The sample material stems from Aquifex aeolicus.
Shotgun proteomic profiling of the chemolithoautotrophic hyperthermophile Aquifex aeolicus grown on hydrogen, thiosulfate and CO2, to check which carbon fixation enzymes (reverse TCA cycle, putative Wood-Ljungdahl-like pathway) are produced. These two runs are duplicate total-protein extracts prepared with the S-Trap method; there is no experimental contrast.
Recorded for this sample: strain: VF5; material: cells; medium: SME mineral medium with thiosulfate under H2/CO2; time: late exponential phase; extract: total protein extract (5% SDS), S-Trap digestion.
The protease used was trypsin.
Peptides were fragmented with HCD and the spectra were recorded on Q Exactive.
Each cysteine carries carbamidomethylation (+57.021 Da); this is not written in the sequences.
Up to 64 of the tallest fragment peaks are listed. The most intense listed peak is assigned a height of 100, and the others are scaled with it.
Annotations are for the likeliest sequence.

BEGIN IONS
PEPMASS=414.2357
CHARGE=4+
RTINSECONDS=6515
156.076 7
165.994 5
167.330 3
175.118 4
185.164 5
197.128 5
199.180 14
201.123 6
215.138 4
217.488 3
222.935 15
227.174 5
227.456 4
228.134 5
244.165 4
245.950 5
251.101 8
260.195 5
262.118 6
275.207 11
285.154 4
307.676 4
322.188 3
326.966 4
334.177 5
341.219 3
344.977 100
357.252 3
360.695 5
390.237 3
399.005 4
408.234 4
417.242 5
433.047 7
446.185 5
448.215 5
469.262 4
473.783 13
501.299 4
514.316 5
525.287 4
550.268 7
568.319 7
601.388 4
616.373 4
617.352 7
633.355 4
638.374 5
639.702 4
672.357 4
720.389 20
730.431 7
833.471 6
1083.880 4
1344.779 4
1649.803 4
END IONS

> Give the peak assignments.
y2 = 275.207; internal GLN = 285.154; b3 = 334.177; y6 2+ = 360.695; y3 = 390.237; y7-H2O 2+ = 408.234; y7 2+ = 417.242; internal SDKD = 446.185; b4 = 448.215; y8 2+ = 473.783; y4-NH3 = 501.299; y5 = 633.355; y6 = 720.389; y7 = 833.471

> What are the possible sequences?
{"YGLNFILLSDKDKK": "almost certain"}

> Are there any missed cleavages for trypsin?
The enzyme failed to cut after K11 and K13, giving a count of 2.

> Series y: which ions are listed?
y2, y3, y5, y6, y7 and y8.

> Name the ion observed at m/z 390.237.
m/z 390.237 is due to y3, that is, the last 3 residues (DKK), charge 1+.

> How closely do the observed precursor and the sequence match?
The calculated m/z is 414.2357, so the error is 0.0 ppm.